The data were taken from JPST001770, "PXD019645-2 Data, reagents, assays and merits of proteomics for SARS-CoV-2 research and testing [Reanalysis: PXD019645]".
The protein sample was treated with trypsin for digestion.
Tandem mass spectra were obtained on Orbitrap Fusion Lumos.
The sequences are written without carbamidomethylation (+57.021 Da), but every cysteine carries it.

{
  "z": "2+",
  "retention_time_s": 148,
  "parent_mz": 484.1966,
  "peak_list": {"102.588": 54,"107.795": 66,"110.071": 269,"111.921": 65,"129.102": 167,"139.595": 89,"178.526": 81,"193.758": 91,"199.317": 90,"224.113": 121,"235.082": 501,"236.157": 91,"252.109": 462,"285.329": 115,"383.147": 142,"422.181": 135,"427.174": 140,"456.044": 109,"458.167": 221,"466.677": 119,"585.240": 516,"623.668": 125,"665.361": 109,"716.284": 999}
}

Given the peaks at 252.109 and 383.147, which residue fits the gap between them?
The gap is 131.038, which matches methionine (M), residue mass 131.040.

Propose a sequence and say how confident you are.
NHMYSCR (confidence 0.98)

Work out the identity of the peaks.
110.071 Imm-H; 224.113 a2; 235.082 b2-NH3; 252.109 b2; 383.147 b3; 422.181 y3; 427.174 y6^2+; 585.240 y4; 716.284 y5

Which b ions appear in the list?
b2 and b3.